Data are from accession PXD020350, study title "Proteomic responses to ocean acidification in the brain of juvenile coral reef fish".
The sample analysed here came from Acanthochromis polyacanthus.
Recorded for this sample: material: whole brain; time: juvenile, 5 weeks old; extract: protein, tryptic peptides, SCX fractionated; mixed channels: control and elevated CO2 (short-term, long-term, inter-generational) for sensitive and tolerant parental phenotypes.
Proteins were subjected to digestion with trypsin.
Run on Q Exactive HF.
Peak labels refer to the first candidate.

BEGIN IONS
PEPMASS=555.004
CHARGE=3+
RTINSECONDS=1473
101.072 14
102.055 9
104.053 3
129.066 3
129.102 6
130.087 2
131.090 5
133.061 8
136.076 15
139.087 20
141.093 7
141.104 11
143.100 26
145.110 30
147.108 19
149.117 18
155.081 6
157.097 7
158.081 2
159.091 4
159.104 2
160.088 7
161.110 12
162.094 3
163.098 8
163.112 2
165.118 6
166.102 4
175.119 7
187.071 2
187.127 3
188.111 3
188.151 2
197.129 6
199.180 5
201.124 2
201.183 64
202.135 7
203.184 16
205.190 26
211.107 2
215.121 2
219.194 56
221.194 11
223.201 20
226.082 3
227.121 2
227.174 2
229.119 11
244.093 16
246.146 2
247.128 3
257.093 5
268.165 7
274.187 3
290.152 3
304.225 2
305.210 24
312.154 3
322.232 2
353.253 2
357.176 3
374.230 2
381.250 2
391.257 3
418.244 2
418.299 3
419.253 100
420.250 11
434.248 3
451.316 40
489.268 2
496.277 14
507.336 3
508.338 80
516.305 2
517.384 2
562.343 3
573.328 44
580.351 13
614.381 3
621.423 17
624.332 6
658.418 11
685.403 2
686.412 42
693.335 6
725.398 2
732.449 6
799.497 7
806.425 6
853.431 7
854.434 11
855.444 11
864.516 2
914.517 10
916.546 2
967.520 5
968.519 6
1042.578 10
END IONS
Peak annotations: y1 +K[+304.2054] 451.316; y2 +G 508.338; y3 +I 621.423; y5 +DQ 864.516; b1 +[+304.2054]-N 419.253; b2 +P 516.305; b3 +G 573.328; b4 +L 686.412; b5 +L 799.497; b6 +D 914.517; b7 +Q 1042.578; y4-NH3 732.449; a1 391.257; a4 658.418; int PGL 268.165; int LDQ 357.176; int PGLL 381.250; int PGLLD 496.277; int PGLLDQ 624.332; imm Q 101.072; tag ion 305.210
Best candidate: [+304.2054]-NPGLLDQIGK[+304.2054], probability 99%
Mods: an iTRAQ 8-plex tag on the N-terminus and an iTRAQ 8-plex tag on K10
Cleavages seen: 9 of 9
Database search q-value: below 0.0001
From protein: Myelin basic protein (A0A3Q1EK22)
Position in protein: 20-29